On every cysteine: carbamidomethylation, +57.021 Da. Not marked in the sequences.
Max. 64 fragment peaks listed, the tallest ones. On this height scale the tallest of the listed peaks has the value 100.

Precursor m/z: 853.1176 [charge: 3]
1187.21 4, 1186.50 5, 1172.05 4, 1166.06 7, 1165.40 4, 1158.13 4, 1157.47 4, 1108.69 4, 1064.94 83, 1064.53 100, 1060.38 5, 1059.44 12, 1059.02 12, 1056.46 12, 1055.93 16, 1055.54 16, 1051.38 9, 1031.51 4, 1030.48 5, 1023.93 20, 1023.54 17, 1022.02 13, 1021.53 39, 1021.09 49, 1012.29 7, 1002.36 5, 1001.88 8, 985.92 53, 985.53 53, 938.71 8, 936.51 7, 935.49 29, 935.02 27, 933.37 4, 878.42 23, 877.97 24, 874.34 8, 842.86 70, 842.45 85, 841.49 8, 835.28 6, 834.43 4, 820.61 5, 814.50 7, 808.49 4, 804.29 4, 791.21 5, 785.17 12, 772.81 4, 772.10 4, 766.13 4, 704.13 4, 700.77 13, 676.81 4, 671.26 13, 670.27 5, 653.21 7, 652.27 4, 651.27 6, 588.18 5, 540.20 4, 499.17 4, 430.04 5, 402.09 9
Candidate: VSGWSATNAPSVTLRPGESIATLSR
P(correct): 90%
Elemental formula: C110H181N33O37
Monoisotopic mass: 2556.3296 Da
Precursor mass error: +0.5 ppm
Explained intensity: 41%
Observed mass: 2556.331 Da
Order not shown by the fragments: V1-W4, P10-V12, T13-P16, E18-R25
Ions assigned: 933.37 y9, 700.77 y13++, 842.45 y16++, 877.97 y17++, 935.49 y18++, 985.92 y19++, 1021.09 y20++, 1064.53 y21++, 588.18 b6, 874.34 b9, 841.49 b17++, 1055.54 y21-H2O++, 671.26 b7-H2O, 402.09 b8++ or a4

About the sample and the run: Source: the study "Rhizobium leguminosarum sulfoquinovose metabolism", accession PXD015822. Biological source: Rhizobium cf. leguminosarum. Experimental condition: material: whole cell lysate; treatment: sulfoquinovose. Proteins were digested with trypsin. MS/MS on LTQ Orbitrap Elite, fragmentation by CID. Fragment tolerance: 0.5 m/z.